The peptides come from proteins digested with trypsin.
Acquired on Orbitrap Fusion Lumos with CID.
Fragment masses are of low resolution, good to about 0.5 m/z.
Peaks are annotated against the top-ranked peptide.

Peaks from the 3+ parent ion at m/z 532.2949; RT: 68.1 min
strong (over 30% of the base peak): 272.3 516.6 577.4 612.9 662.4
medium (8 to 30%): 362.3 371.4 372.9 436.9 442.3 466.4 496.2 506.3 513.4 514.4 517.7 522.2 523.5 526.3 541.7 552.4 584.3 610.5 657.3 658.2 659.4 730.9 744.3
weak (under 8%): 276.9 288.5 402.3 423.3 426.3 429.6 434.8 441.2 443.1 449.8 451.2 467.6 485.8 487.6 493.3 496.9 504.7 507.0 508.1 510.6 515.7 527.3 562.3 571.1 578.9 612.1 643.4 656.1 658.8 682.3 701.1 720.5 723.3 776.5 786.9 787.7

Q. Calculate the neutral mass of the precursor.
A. Multiplying (m/z − 1.00728) by 3 gives a neutral mass of 1593.863 Da.

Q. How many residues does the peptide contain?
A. 12 residues in total.

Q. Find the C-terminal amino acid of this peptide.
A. R = arginine.

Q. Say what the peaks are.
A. 272.3 (y2), 371.4 (y3), 372.9 (y7^2), 436.9 (y8^2), 442.3 (y4), 506.3 (b6^2), 513.4 (y5), 577.4 (b8^2), 584.3 (y6), 610.5 (b3), 612.9 (b9^2), 662.4 (b10^2), 744.3 (y7)

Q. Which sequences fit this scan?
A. [+304.2071]-FSAIQC[+57.0215]AAAVPR
Reliability: confident, 99%
Could also be: none close

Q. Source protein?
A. DNA polymerase delta subunit 3 (POLD3, Q15054), residues 132 to 143.